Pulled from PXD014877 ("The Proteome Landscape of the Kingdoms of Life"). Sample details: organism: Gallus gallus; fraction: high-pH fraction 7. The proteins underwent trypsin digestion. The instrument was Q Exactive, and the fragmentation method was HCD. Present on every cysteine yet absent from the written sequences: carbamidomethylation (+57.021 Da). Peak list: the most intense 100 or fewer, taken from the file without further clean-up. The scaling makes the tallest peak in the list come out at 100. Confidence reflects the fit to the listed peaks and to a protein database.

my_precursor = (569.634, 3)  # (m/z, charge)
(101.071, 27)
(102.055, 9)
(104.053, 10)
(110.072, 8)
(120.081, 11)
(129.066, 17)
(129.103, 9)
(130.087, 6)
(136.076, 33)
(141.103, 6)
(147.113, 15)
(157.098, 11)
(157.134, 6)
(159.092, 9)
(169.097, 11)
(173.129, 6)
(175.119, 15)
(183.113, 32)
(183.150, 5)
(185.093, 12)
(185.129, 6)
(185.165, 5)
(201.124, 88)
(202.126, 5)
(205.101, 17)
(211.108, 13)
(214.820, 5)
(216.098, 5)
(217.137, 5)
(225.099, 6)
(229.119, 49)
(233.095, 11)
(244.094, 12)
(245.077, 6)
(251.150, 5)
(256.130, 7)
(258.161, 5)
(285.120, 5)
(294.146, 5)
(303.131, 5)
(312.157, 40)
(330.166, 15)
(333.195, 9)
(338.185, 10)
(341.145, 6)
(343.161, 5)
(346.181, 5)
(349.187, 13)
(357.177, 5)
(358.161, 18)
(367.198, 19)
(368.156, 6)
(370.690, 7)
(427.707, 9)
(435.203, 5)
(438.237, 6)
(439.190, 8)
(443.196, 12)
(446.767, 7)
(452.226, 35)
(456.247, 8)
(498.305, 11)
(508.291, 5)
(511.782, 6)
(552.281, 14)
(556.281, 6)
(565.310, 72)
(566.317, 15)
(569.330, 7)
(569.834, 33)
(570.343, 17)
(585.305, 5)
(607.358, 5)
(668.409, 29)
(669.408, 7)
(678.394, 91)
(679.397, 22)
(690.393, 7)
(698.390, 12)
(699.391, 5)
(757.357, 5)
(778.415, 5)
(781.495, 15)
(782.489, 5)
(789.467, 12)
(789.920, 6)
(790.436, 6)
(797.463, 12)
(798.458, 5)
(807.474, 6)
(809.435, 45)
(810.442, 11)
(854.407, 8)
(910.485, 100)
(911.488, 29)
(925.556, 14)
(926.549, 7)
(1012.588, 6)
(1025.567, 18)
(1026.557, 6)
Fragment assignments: y1 +K (147.113), y2 +W (333.195), y8 (925.556), y9 +S (1012.588), y15^2+ (789.920), b2 +GA (129.066), b3 +D (244.094), y1-H2O (129.103), y1-NH3 (130.087), a2 (101.071), a3 (216.098), H immonium (110.072), W immonium (159.092)
ID: GADAGVSHSPPSVLVWK
P(correct): 60%
Precursor neutral mass: 1705.880 Da